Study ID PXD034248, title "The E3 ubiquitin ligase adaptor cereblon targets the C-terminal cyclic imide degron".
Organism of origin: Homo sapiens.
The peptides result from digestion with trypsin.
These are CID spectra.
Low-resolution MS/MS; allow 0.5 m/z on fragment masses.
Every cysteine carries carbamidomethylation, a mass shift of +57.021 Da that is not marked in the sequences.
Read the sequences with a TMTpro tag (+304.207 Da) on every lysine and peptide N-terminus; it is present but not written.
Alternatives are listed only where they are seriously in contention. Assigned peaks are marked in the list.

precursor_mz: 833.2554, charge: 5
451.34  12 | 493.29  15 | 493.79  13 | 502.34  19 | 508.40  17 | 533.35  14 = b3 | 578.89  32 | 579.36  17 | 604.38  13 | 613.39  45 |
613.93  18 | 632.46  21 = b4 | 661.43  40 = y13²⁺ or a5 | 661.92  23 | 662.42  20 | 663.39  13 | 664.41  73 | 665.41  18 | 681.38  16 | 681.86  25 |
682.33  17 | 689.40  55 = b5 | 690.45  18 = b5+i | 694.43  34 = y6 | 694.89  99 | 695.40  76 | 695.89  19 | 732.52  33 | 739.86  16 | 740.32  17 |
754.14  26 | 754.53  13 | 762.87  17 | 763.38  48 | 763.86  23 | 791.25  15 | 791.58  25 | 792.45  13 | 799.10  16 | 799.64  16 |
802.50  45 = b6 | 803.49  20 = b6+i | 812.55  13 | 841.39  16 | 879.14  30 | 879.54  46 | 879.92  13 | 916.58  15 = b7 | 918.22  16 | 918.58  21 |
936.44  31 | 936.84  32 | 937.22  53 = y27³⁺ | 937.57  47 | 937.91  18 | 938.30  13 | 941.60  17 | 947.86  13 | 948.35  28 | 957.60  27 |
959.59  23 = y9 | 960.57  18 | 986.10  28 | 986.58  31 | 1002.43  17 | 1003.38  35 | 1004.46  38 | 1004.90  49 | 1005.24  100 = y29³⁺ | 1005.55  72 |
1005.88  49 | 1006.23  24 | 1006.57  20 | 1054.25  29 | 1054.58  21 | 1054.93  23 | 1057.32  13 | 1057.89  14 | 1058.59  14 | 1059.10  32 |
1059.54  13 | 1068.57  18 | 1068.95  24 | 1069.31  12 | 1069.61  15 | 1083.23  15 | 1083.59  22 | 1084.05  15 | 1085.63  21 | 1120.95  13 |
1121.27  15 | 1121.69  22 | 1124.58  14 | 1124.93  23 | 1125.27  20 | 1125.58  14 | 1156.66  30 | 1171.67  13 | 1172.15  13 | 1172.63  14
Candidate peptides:
  GGNVGINSFGFGGSNVHIILRPNTQPPPAPAPHATLPR	90%
Modifications: only the fixed ones; Chemical formula: C181[13C]7H294N54[15N]2O51; Calculated monoisotopic mass: 4161.2309 Da; Mass error: +2.3 ppm; Bonds covered: 9 of 37; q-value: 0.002; Neutral mass: 4161.241 Da